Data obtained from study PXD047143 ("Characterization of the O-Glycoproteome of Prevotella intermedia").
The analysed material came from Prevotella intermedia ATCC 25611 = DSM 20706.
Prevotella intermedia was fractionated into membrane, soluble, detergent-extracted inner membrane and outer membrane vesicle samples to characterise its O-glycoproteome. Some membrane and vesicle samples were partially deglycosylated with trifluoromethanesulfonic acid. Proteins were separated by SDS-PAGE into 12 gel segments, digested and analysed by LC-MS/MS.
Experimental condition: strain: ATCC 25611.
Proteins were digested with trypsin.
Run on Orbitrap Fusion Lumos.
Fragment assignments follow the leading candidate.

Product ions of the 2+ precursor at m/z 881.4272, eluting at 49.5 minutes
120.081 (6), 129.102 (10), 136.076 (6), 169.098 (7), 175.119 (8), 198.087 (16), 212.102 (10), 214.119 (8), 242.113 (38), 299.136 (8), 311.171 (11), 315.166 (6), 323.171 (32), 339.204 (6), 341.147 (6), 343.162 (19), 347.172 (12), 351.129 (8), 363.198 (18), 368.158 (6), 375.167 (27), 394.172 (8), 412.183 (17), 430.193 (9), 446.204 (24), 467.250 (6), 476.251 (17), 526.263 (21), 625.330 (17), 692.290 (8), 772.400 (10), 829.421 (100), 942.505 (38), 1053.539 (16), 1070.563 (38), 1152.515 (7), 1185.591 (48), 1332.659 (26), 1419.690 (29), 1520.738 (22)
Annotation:
ion	m/z
immonium F	120.081
immonium Y	136.076
y(1)+	175.119
a(2)+	214.119
b(2)+	242.113
a(3)+	315.166
b(3)+	343.162
y(3)+	363.198
b(4)-H2O+	412.183
b(4)+	430.193
y(4)+	526.263
y(5)+	625.330
b(6)+	692.290
y(6)+	772.400
y(7)+	829.421
y(8)+	942.505
y(9)-NH3+	1053.539
y(9)+	1070.563
y(10)+	1185.591
y(11)+	1332.659
y(12)+	1419.690
y(13)+	1520.738
Match: (+26)-TNTSFDQIGFVYSTR
Confidence: likely, 75%
Other contenders: something else (unlikely, 25%)
Measured neutral mass: 1760.840 Da